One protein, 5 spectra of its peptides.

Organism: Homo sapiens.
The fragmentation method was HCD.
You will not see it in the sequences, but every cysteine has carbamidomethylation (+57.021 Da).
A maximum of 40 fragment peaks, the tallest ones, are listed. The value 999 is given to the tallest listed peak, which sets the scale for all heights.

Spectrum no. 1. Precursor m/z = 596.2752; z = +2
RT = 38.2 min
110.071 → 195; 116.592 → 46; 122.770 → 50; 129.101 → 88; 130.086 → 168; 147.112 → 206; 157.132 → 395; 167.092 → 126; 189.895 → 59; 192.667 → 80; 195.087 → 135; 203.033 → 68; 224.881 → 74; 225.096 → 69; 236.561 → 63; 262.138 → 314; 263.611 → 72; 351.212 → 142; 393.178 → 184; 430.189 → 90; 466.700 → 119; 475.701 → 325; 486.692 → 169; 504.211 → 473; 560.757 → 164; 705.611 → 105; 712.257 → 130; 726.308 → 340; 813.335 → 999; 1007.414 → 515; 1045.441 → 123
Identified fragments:
- y_1+, 147.112
- y_2+, 262.138
- y_3+, 393.178
- y_6+, 726.308
- y_7+, 813.335
- y_8++, 475.701
- y_9+, 1007.414
- y_9++, 504.211
- y_10++, 560.757
- b_10+, 1045.441
- y_1-H2O+, 129.101
- y_1-NH3+, 130.086
- y_8-H2O++, 466.700
- a_2+, 157.132
- int GH-CO, 167.092
- int GH, 195.087
- int HS, 225.096
- imm H, 110.071
Top hit: ALGHSGFEMDK - near certain, 99%

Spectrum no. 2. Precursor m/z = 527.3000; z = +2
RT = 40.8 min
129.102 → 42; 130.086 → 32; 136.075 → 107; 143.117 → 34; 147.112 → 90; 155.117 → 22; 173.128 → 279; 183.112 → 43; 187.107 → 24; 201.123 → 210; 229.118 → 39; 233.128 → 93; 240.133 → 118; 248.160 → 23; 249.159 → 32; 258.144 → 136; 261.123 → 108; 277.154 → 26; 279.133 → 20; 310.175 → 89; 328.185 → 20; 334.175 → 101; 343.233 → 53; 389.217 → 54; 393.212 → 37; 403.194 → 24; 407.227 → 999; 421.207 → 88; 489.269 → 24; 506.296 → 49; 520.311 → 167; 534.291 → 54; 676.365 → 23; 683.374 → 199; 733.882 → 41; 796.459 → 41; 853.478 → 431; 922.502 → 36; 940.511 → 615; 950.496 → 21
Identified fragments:
- y_1+, 147.112
- y_2+, 310.175
- y_3+, 407.227
- y_4+, 520.311
- y_5+, 683.374
- y_6+, 796.459
- y_7+, 853.478
- y_8+, 940.511
- b_2+, 201.123
- b_3+, 258.144
- b_5+, 534.291
- y_1-H2O+, 129.102
- y_1-NH3+, 130.086
- y_3-H2O+, 389.217
- y_8-H2O+, 922.502
- b_2-H2O+, 183.112
- b_3-H2O+, 240.133
- a_2+, 173.128
- a_5+, 506.296
- int PY-CO, 233.128
- int LY-CO, 249.159
- int PY, 261.123
- int LY, 277.154
- int GLY, 334.175
- int SGLY, 421.207
- imm Y, 136.075
Top hit: ISGLYLPYK - near certain, 99%

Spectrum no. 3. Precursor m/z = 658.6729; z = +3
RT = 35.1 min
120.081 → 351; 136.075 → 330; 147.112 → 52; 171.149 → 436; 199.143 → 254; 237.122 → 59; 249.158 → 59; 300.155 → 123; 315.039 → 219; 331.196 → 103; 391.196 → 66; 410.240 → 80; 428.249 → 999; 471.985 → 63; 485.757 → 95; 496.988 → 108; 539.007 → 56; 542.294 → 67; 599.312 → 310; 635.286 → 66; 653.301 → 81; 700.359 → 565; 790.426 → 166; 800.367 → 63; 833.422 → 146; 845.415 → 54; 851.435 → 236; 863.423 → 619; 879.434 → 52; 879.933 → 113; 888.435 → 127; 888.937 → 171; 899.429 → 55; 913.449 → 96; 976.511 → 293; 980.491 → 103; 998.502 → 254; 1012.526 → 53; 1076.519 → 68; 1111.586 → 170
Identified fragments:
- y_1+, 147.112
- y_3+, 331.196
- y_4+, 428.249
- y_5+, 542.294
- y_6+, 599.312
- y_7+, 700.359
- y_8+, 863.423
- y_9+, 976.511
- y_17++, 888.435
- b_2+, 199.143
- b_9+, 851.435
- b_10+, 998.502
- b_11+, 1111.586
- y_4-H2O+, 410.240
- y_8-H2O+, 845.415
- y_17-H2O++, 879.434
- b_9-H2O+, 833.422
- b_10-H2O+, 980.491
- a_2+, 171.149
- imm F, 120.081
- imm Y, 136.075
- y_17++ 13C, 888.937
Top hit: VVVGGHSNTFLYTGNPPSK - near certain, 99%

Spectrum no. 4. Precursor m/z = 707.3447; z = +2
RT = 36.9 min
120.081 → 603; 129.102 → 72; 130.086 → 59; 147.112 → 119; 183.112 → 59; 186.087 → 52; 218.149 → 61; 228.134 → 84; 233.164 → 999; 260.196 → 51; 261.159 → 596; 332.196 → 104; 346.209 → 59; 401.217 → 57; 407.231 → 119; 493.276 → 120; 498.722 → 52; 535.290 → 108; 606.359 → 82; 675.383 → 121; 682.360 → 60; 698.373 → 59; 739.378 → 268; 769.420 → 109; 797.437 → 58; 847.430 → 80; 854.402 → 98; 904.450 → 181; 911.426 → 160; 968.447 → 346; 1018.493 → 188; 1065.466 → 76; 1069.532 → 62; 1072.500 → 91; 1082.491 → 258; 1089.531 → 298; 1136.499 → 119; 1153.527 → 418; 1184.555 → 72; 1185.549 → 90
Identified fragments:
- y_1+, 147.112
- y_2+, 260.196
- y_3+, 407.231
- y_4+, 535.290
- y_5+, 682.360
- y_6+, 739.378
- y_7+, 854.402
- y_8+, 911.426
- y_9+, 968.447
- y_10+, 1082.491
- y_11+, 1153.527
- b_2+, 261.159
- b_3+, 332.196
- y_1-H2O+, 129.102
- y_1-NH3+, 130.086
- y_6-CH4SO+, 675.383
- y_8-CH4SO+, 847.430
- y_9-CH4SO+, 904.450
- y_10-CH4SO+, 1018.493
- y_10-NH3+, 1065.466
- y_11-CH4SO+, 1089.531
- a_2+, 233.164
- int AN, 186.087
- imm F, 120.081
Top hit: FLANGGDGFQM[Oxidation]IK - near certain, 99%

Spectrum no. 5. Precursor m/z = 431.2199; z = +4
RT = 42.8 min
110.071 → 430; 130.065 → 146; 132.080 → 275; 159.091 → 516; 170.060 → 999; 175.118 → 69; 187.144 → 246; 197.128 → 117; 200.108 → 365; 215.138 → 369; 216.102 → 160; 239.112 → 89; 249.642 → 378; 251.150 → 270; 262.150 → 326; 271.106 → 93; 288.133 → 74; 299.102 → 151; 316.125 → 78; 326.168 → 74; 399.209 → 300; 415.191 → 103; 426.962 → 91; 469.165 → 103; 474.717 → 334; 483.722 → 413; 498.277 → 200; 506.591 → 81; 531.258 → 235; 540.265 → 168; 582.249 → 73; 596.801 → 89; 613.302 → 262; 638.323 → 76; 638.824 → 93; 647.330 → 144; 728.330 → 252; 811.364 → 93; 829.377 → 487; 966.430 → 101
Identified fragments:
- y_1+, 175.118
- y_2+, 262.150
- y_3+, 399.209
- y_3++, 200.108
- y_4+, 498.277
- y_4++, 249.642
- y_5+, 613.302
- y_6+, 728.330
- y_7+, 829.377
- y_7++, 415.191
- y_8+, 966.430
- y_8++, 483.722
- y_9++, 540.265
- y_10++, 596.801
- y_11++, 647.330
- b_2+, 316.125
- y_7-H2O+, 811.364
- y_8-H2O++, 474.717
- y_9-H2O++, 531.258
- y_11-H2O++, 638.323
- a_2+, 288.133
- p-NH3++++, 426.962
- int LT-CO, 187.144
- int LT-H2O, 197.128
- int LT, 215.138
- int HT, 239.112
- int LH, 251.150
- int HTN[Deamidated]D, 469.165
- imm H, 110.071
- imm W, 159.091
- y_11-H2O++ 13C, 638.824
Top hit: WELTILHTN[Deamidated]DVHSR - near certain, 99%

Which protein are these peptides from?
5'-nucleotidase (NT5E, P21589).

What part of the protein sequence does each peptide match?
WELTILHTNDVHSR (27-40), ISGLYLPYK (154-162), ALGHSGFEMDK (217-227), VVVGGHSNTFLYTGNPPSK (238-256), FLANGGDGFQMIK (500-512).

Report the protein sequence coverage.
Of 574 residues, they cover 66 (11%).